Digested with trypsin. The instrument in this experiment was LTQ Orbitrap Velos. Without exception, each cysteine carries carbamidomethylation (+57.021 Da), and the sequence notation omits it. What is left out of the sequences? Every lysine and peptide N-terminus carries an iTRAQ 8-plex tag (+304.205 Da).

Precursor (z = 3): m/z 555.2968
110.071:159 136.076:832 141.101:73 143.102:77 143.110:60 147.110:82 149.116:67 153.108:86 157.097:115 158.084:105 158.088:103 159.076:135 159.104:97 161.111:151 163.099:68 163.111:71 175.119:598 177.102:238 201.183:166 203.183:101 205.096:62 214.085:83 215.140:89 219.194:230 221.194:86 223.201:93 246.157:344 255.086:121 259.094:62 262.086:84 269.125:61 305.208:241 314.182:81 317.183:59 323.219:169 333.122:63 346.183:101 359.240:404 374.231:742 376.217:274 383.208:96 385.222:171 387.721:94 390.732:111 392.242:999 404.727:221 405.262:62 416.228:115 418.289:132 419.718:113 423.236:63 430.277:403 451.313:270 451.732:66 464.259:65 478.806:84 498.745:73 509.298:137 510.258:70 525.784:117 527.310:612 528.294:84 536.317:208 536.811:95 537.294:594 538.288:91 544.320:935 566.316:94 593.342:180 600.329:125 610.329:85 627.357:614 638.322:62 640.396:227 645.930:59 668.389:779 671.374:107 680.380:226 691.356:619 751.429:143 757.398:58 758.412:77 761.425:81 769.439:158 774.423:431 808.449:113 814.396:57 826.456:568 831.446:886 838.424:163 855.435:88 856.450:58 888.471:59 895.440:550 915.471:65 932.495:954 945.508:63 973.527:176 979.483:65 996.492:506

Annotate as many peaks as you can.
175.12 y1 +R | 246.16 y2 +A | 359.24 y3 +L | 430.28 y4 +A | 544.32 y5 +N | 691.36 y6 +M[Oxidation] | 346.18 y6++ | 838.42 y7 +F | 419.72 y7++ | 895.44 y8 +G | 996.49 y9 +T | 498.75 y9++ | 392.24 b1 +S | 668.39 b3 +YI | 769.44 b4 +T | 826.46 b5 +G | 973.53 b6 +F | 627.36 y6-CH4SO | 314.18 y6-CH4SO++ | 774.42 y7-CH4SO | 831.45 y8-CH4SO | 932.50 y9-CH4SO | 537.29 b2-H2O | 751.43 b4-H2O | 808.45 b5-H2O | 527.31 a2 | 640.40 a3 | 159.08 int TG | 177.10 int GF-CO | 205.10 int GF | 215.14 int IT | 262.09 int M[Oxidation]N | 333.12 int M[Oxidation]NA | 136.08 imm(Y)

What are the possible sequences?
SYITGFM[Oxidation]NALAR - very high